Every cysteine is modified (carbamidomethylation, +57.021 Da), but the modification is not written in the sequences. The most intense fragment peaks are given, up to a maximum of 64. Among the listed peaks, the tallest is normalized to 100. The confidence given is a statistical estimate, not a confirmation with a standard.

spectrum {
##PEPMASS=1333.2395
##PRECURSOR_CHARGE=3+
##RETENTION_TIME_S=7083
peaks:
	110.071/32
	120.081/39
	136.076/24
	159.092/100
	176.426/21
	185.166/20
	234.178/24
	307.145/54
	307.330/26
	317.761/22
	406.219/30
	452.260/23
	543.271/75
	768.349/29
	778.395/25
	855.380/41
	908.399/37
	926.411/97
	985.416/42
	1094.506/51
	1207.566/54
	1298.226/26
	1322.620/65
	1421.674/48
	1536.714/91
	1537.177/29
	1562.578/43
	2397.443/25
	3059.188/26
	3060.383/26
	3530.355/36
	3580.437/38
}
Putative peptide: (pyro)-QQFPFHSAPALDVDWQSNNTFASCSTDM(ox)CIHVCK (90%)
Mass error: +0.1 ppm | Explained intensity: 60% | Protein match: F-box-like/WD repeat-containing protein TBL1XR1 (Tbl1xr1, Q8BHJ5) | Protein positions: 302-335 | Protein's organism: Mus musculus | Order not fixed by the main ion series: Q1-H6, P9-A10, L11-D12, W15-I30, C33-K34
Peaks accounted for: imm W = 159.09, b8 = 926.41, b14 = 1536.71, y4 = 543.27, b12 = 1322.62, y2 = 307.15, b10 = 1094.51, b13 = 1421.67, b7 = 855.38, imm F = 120.08, b8-18 = 908.40, imm H = 110.07, y3 = 406.22, b6 = 768.35

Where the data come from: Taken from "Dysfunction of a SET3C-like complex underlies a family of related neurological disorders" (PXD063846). This sample is of Mus musculus origin. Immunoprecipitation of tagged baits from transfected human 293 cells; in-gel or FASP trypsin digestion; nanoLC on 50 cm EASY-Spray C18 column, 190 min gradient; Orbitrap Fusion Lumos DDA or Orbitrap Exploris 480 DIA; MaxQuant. Recorded for this sample: strain: Flp-In T-REx 293; material: cells; genotype: TBLR1 knockout; treatment: bait: wild-type TBLR1-mCherry. Enzyme: trypsin. The fragments were produced by HCD.